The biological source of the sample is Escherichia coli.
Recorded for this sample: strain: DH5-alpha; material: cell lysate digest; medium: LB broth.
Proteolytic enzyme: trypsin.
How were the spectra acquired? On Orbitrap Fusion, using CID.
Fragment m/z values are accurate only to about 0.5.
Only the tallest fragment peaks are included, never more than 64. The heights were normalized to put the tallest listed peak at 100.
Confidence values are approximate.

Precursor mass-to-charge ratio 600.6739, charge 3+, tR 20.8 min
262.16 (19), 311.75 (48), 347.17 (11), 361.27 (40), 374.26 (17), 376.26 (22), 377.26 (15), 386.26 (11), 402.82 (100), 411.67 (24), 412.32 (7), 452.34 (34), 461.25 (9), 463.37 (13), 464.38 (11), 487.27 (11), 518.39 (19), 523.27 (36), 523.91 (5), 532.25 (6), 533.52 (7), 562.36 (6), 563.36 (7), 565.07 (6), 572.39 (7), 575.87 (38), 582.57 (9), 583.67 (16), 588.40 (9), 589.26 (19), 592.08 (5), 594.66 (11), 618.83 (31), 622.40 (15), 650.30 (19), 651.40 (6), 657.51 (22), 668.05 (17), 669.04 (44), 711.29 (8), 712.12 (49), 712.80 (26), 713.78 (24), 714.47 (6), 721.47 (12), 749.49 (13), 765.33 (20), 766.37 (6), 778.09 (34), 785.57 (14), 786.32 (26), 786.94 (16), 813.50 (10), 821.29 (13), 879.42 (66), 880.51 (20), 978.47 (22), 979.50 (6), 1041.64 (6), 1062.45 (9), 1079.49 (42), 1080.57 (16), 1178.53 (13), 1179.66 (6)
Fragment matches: 374.26 y3 | 487.27 y4 | 650.30 y5 | 765.33 y6 | 879.42 y7 | 978.47 y8 | 1079.49 y9 | 1178.53 y10 | 386.26 b2 | 523.27 b3 | 262.16 b3++ | 622.40 b4 | 311.75 b4++ | 721.47 b5 | 361.27 b5++ | 411.67 b6++ | 461.25 b7++ | 518.39 b8++ | 575.87 b9++ | 657.51 b10++ | 749.49 b12++ | 813.50 b13++ | 1062.45 y9-NH3 | 452.34 b7-H2O++ | 594.66 precursor-H2O+++ | 651.40 y5 iso1 | 766.37 y6 iso1 | 880.51 y7 iso1 | 979.50 y8 iso1 | 1080.57 y9 iso1 | 1179.66 y10 iso1
Top candidate: (tmt)-GVHVVTVNDYLAQR - high, 99%
PTMs: a TMT 6/10/11-plex tag on the N-terminus; Calculated monoisotopic mass: 1798.9893 Da; Precursor error: +5.9 ppm; Bond coverage: 12 of 13; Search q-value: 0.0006; Protein match: Protein translocase subunit SecA (secA, Q8X996); Protein positions: 125-138; Taxon: Escherichia coli; Residues the ladder does not order: G1-V2